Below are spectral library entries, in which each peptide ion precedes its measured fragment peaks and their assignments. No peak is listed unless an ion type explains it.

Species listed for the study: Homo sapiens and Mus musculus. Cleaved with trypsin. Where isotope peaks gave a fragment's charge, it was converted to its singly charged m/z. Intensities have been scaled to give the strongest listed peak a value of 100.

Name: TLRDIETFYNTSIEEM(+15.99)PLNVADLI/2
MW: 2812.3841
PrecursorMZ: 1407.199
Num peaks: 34
214.12 4 int. NV
286.14 4 int. VAD
300.15 3 int. ADL
325.18 13 int. PLN
371.23 3 b3
400.18 8 int. NVAD
406.12 3 int. EEM(+15.99)
413.24 3 y4-H2O
424.25 12 int. PLNV
486.26 3 b4
495.29 3 int. PLNVA
514.26 3 int. RDIE
599.35 4 b5
610.31 31 int. PLNVAD
644.36 7 y6
728.39 20 b6
829.44 15 b7
854.49 57 y8
976.50 33 b8
1001.51 9 y9
1139.56 41 b9
1142.54 5 b19^2
1183.06 5 b20-H2O^2
1253.61 17 b10
1259.60 4 y11
1354.64 24 b11
1356.66 4 y23^2
1375.20 5 prec-CH4SO^2
1441.67 20 b12
1554.78 34 b13
1812.86 33 b15
1959.89 100 b16
2383.13 63 b20
2551.15 13 b22-H2O
Certainty: 99%